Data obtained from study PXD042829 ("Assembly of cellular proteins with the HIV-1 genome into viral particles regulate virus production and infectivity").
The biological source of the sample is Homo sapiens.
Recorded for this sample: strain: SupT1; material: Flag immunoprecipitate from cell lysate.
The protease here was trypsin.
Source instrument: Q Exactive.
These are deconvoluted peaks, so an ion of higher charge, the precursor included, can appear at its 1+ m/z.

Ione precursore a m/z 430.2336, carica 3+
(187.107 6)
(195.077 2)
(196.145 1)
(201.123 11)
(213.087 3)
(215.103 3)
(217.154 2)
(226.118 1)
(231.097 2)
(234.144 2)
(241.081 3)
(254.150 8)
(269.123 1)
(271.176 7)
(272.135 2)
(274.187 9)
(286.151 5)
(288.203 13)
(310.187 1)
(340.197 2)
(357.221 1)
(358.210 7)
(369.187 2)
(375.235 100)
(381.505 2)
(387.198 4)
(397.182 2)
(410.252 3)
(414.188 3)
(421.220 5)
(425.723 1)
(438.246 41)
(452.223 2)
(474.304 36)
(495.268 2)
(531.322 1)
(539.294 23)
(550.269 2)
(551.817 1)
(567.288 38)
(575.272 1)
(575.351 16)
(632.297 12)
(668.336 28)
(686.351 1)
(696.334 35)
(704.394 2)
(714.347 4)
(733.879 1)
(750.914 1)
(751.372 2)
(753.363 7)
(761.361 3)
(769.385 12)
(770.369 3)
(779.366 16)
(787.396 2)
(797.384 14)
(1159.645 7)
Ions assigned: 288.20: y(2) +LR | 375.24: y(3) +S | 474.30: y(4) +V | 575.35: y(5) +T | 704.39: y(6) +E | 495.27: y(8)²⁺ +RE | 551.82: y(9)²⁺ +I | 1159.65: y(10) +G | 714.35: b(6) | 271.18: y(2)-NH3 | 357.22: y(3)-H2O | 358.21: y(3)-NH3 | 438.25: b(4)-H2O | 567.29: b(5)-H2O | 696.33: b(6)-H2O | 797.38: b(7)-H2O | 686.35: a(6) | 187.11: int(VS) | 201.12: int(TV) | 213.09: int(ET-H2O) | 231.10: int(ET) | 286.15: int(RE)
Likeliest peptide: EGIREETVSLR (confidence 99%)
PTMs: none
Elemental formula: C53H93N17O20
Share of listed intensity explained: 67%
Bond coverage: 8 of 10
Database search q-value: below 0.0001
Protein match: Proteasome subunit beta type-1 (PSMB1, P20618)
Location: 229-239
Organism: Homo sapiens
Measured neutral mass: 1287.679 Da
Residues the ladder does not order: R4-E5, L10-R11